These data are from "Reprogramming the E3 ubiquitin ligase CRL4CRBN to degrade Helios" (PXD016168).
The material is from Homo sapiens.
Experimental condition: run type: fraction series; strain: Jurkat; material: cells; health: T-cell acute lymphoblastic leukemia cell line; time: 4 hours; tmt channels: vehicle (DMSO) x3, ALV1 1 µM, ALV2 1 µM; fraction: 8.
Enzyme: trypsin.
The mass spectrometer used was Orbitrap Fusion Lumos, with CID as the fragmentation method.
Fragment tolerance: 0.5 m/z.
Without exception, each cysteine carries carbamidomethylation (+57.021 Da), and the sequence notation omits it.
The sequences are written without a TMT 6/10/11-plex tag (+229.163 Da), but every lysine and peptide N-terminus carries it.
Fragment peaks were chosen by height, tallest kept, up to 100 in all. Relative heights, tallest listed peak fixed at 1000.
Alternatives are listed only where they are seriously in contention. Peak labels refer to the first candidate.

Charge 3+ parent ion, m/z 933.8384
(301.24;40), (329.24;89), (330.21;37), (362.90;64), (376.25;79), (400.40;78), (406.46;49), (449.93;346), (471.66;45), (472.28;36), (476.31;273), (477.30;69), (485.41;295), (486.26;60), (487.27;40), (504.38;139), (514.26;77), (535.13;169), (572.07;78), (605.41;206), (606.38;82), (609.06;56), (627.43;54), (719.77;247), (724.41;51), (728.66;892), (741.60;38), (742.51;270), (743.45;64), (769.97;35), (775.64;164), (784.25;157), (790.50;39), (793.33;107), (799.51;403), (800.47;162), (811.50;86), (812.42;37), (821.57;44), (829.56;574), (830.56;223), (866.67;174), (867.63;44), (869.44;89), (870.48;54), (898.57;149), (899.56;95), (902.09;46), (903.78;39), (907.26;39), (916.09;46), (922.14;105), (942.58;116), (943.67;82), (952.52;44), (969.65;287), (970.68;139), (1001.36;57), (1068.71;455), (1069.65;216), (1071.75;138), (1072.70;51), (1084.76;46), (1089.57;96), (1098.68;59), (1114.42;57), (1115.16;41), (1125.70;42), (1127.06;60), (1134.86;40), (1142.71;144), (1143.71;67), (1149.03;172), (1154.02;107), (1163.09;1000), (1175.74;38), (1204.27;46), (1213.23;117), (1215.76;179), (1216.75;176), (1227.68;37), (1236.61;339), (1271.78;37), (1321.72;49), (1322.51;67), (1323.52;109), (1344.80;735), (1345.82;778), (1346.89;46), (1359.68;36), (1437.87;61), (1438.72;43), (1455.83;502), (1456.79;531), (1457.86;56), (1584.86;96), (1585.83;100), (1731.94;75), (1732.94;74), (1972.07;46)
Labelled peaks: a1 (301.24) | b1 (329.24) | y1 (376.25) | b6++ (449.93) | b2 (476.31) | b2 isotope (477.30) | b7++ (485.41) | y2 (504.38) | b8++ (535.13) | y3 (605.41) | y3 isotope (606.38) | y4-H2O (724.41) | y11++ (728.66) | y4 (742.51) | y4 isotope (743.45) | y19+++ (775.64) | y12++ (793.33) | b5 (799.51) | b5 isotope (800.47) | y5-H2O (811.50) | y5-H2O isotope (812.42) | y5 (829.56) | y5 isotope (830.56) | y13++ (866.67) | b6 (898.57) | b6 isotope (899.56) | y14++ (916.09) | y6 (942.58) | y6 isotope (943.67) | b7 (969.65) | b7 isotope (970.68) | y16++ (1001.36) | b8 (1068.71) | b8 isotope (1069.65) | y7 (1071.75) | y7 isotope (1072.70) | y18++ (1114.42) | y8-NH3 (1125.70) | y8 (1142.71) | y8 isotope (1143.71) | b19++ (1149.03) | y19++ (1163.09) | b9 (1215.76) | y20++ (1236.61) | y9 (1271.78) | b10 (1344.80) | b10 isotope (1345.82) | y11 (1455.83) | y11 isotope (1456.79) | y12 (1584.86) | y12 isotope (1585.83) | y13 (1731.94) | y13 isotope (1732.94)
Proposed peptide: VFPPEVAVFEPSEAEISHTQK (confidence 0.99)
Modifications: only the fixed ones
Calculated mass: 2798.4896 Da
Error: +1.3 ppm
Backbone bonds with an ion: 18 of 20
Precursor neutral mass: 2798.493 Da
Order not shown by the fragments: P4-E5, P11-S12